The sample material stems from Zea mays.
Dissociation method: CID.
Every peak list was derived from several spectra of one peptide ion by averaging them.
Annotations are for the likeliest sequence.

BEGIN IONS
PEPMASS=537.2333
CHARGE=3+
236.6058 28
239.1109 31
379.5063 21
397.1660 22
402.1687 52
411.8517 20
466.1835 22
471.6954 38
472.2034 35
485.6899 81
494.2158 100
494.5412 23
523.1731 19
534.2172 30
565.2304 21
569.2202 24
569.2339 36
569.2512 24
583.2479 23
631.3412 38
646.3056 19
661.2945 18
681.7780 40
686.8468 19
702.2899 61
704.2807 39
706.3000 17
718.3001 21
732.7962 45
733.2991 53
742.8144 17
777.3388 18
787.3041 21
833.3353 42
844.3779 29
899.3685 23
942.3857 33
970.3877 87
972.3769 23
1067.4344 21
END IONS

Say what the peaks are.
* 777.3388 = y7
* 239.1109 = b2
* 402.1687 = b3
* 565.2304 = b4
* 702.2899 = b5
* 833.3353 = b6
* 970.3877 = b7
* 485.6899 = b7++
* 1067.4344 = b8
* 534.2172 = b8++
* 942.3857 = a7
* 397.1660 = internal-PPSD
* 494.2158 = internal-PPPSD
* 569.2202 = internal-YHMH

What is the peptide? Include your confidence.
THYYHMHPPPSDQ - 99%

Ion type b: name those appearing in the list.
b2, b3, b4, b5, b6, b7 and b8.